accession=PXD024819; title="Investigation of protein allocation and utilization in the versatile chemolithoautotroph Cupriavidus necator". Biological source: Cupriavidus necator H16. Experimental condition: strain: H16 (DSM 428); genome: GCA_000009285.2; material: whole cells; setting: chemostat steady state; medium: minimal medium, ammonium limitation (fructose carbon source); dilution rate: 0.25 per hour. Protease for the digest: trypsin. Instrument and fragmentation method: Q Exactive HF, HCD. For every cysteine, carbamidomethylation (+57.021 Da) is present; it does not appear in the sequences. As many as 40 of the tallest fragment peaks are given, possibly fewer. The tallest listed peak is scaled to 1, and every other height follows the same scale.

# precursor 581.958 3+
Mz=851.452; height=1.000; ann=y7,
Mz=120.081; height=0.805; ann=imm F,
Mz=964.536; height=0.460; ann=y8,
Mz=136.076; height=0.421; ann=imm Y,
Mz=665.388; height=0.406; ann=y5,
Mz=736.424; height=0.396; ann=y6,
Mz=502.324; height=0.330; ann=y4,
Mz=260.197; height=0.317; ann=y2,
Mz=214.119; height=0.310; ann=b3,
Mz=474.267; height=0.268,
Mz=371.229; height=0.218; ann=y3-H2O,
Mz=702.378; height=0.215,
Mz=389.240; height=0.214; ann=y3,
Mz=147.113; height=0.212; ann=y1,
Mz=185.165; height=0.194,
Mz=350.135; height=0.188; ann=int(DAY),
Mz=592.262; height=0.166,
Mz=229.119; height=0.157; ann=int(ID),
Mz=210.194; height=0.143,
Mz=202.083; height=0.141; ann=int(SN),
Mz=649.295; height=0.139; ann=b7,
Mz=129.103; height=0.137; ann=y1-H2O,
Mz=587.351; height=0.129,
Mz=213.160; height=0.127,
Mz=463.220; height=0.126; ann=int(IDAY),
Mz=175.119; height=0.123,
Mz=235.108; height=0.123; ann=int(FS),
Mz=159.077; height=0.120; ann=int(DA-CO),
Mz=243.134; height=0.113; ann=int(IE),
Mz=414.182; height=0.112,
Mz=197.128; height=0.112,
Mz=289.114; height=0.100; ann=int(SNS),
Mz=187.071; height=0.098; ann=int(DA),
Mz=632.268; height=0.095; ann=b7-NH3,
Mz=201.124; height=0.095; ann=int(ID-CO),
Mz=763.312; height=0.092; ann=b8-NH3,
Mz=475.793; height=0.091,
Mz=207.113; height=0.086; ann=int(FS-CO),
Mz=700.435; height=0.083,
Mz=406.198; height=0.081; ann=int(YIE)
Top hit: GGVFSNSMIDAYIELK
Assignment confidence: 0.99
Calculated mass: 1742.8549 Da; Share of listed intensity explained: 80%; Source protein: Glutamine synthetase (glnA1, Q0K990); Residues: 434-449; Protein's organism: Cupriavidus necator; Residues whose order the peaks leave open: G1-V3, F4-S7